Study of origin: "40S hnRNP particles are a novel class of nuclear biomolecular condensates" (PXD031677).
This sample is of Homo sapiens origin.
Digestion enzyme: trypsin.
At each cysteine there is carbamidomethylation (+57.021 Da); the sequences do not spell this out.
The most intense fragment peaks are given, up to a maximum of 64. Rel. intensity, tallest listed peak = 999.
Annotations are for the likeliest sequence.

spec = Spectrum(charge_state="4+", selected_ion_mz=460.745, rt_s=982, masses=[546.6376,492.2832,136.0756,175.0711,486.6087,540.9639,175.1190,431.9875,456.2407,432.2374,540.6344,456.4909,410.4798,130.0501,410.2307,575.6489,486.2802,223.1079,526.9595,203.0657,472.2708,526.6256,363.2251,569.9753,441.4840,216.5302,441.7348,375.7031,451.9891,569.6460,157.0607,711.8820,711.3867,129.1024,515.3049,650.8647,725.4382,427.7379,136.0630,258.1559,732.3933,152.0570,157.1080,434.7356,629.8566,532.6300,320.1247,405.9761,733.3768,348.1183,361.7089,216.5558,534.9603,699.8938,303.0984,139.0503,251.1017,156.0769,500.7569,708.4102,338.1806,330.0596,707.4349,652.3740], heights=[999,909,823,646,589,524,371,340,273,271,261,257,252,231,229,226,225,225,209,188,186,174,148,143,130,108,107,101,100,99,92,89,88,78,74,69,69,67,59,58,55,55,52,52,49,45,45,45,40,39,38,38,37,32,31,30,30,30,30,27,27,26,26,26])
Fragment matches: 136.0756 (imm(Y)); 157.1080 (y(1)-H2O); 175.0711 (a(2)); 175.1190 (y(1)); 203.0657 (b(2)); 223.1079 (internal SY-CO); 251.1017 (internal SY); 258.1559 (y(4)++); 348.1183 (b(3)-H2O); 363.2251 (y(6)++); 410.2307 (y(14)++++); 410.4798 (y(14)++++ M+1); 431.9875 (y(15)++++); 432.2374 (y(15)++++ M+1); 456.2407 (p-H2O++++); 456.4909 (p-NH3++++); 492.2832 (y(13)+++); 515.3049 (y(4)); 546.6376 (y(14)+++); 575.6489 (y(15)+++); 707.4349 (y(6)-H2O); 708.4102 (y(6)-NH3); 725.4382 (y(6))
Suggested sequence: DSYGGPPRREPLPSRR, probability 90%
Modifications: none; Share of listed intensity explained: 59%; Cleavages seen: 6 of 15